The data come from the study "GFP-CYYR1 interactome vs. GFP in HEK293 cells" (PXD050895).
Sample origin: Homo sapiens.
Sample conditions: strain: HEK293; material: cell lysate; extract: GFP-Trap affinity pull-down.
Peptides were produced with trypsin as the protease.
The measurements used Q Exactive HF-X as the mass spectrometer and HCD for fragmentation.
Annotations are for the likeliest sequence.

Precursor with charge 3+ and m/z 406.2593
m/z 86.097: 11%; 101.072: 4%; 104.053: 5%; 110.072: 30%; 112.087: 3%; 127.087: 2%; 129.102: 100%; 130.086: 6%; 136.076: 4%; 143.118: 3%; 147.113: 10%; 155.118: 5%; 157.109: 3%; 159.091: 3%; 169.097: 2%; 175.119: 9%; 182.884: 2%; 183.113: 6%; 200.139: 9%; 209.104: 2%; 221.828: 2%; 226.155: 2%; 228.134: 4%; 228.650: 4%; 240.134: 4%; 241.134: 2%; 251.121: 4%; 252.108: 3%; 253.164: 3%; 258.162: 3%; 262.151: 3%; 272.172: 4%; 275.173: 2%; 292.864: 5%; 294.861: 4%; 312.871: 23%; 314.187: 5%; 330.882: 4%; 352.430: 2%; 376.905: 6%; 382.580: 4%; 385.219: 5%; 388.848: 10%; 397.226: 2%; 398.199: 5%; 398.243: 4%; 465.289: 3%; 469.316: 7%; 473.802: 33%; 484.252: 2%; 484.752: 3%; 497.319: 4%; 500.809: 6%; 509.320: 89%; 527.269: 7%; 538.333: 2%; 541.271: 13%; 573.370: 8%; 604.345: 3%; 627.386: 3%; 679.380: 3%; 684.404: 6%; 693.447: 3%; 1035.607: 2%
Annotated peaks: 112.087 (imm(R-NH3)) | 127.087 (b3-H2O++) | 157.109 (y1-H2O) | 175.119 (y1) | 183.113 (b2-NH3) | 200.139 (b2) | 253.164 (b3-H2O) | 272.172 (y2) | 382.580 (y10+++) | 465.289 (y8-NH3++) | 473.802 (y8++) | 497.319 (y4) | 500.809 (y9-NH3++) | 509.320 (y9++) | 573.370 (y10++) | 693.447 (y6)
Putative peptide: AKAPRPVPKPR
Estimated confidence: high
Modified residues: none; Elemental formula: C55H97N19O12; Calculated mass: 1215.7564 Da; From protein: Multivesicular body subunit 12A (MVB12A, Q96EY5); Position in protein: 150-160; Order taken from the database: P4-R5, P6-V7, P8-K9